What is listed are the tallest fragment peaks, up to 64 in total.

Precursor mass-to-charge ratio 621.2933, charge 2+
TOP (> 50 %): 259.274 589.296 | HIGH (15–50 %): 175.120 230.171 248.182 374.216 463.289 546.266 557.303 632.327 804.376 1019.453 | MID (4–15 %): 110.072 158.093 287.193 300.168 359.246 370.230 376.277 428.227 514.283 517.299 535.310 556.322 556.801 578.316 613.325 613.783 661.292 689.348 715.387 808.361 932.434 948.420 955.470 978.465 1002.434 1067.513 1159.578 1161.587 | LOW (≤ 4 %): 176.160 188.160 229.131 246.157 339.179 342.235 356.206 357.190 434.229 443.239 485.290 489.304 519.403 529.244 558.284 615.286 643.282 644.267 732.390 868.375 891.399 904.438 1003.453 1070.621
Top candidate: (+229.16)-GM(+15.99)FN(+0.98)GDQAR 0.99
Mods: a TMT 6/10/11-plex tag on the N-terminus, oxidation on M2 and deamidation on N4 | Molecular formula: C48[13C]4H81N14[15N]O18S | Mass error: +0.9 ppm | Share of listed intensity explained: 47% | Bond coverage: 7 of 8 | Source protein: UvrABC system protein B (uvrB, P37954) | Protein positions: 349-357 | Order not fixed by the main ion series: G5-D6
Explained peaks:
  158.093 y1-17
  175.120 y1
  229.131 y2-17
  230.171 cleaved tag
  246.157 y2
  287.193 b1
  356.206 y3-18
  357.190 y3-17
  370.230 b2-64
  374.216 y3
  434.229 b2
  517.299 b3-64
  529.244 y5-17
  546.266 y5
  589.296 prec-64^2+
  632.327 b4-64
  643.282 y6-18
  644.267 y6-17
  661.292 y6
  689.348 b5-64
  804.376 b6-64
  808.361 y7
  868.375 b6
  891.399 y8-64
  932.434 b7-64

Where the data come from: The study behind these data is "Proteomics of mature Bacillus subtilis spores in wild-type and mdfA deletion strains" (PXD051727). The analysed material came from Bacillus subtilis PY79. Experimental condition: strain: PY79; material: mature spores; extract: high pH reversed-phase peptide fraction; fraction: 1. Enzymatic digestion was performed using trypsin. Analysis was carried out on Orbitrap Fusion.